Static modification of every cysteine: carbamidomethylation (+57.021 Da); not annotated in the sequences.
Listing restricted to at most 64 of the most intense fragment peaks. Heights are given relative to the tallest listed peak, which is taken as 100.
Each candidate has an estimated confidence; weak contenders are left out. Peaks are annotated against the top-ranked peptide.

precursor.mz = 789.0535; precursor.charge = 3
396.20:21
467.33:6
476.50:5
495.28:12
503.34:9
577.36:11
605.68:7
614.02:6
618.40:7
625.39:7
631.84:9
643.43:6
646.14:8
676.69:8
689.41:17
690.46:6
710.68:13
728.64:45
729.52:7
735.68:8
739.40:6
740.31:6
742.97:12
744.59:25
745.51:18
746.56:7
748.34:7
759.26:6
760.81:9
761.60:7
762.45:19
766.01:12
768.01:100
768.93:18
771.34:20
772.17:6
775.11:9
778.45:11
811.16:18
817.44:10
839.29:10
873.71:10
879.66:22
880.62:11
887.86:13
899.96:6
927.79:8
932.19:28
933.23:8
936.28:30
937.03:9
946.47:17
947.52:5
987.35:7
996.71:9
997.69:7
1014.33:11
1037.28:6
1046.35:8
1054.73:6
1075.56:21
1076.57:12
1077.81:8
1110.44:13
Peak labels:
- y4, 503.34
- y5, 618.40
- y6, 689.41
- y7, 817.44
- y8, 946.47
- y9, 1075.56
- y14^2+, 811.16
- y15^2+, 879.66
- y16^2+, 936.28
- y18^2+, 1014.33
- y18^3+, 676.69
- b5, 396.20
- b6, 495.28
- b13^2+, 646.14
- b14^2+, 710.68
- b15^2+, 775.11
- b16^2+, 839.29
- b18^2+, 932.19
- b19^2+, 996.71
- b20^2+, 1046.35
- b15-18^2+, 766.01
- a6, 467.33
- y6 M+1, 690.46
- y8 M+1, 947.52
- y9 M+1, 1076.57
Best candidate: (-17.03)-QGGLGVIHKNM(+15.99)GVEEQADEVQK, 99%
PTMs: cyclisation to pyroglutamate on the N-terminus and oxidation on M11
Formula: C99H161N29O36S
Matched intensity: 40%
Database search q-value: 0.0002
Protein match: Inosine-5'-monophosphate dehydrogenase (guaB, P65169)
Organism: Staphylococcus aureus
Observed mass: 2364.139 Da

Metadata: Sample species: Staphylococcus aureus. Sample details: genotype: srtA deletion; treatment: albumin bait; extract: albumin pull-down. Protease used: trypsin. For these measurements the instrument was LTQ Orbitrap Elite and fragmentation was done by CID. The fragment scans are low resolution (about ±0.5 m/z).